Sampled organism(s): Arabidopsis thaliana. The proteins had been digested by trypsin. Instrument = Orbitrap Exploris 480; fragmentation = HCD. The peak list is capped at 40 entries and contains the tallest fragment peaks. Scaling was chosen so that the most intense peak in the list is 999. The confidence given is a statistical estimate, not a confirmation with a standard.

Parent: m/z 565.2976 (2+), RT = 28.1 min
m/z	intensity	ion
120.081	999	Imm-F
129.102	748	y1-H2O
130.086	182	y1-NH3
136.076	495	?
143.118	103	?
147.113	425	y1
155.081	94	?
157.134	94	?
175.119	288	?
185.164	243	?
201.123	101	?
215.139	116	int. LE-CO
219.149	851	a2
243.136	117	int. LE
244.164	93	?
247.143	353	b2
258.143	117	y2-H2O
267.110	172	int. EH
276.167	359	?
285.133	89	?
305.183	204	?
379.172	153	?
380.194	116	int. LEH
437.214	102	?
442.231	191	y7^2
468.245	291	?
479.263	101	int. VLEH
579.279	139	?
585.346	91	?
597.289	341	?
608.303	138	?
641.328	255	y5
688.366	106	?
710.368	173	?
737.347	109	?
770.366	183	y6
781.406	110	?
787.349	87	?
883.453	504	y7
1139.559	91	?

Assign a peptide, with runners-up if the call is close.
FVLEHVEEK (prob. 0.99)

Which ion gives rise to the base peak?
m/z 120.081 corresponds to Imm-F, i.e. the immonium ion of phenylalanine.

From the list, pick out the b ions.
b2.

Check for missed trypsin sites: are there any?
It has none.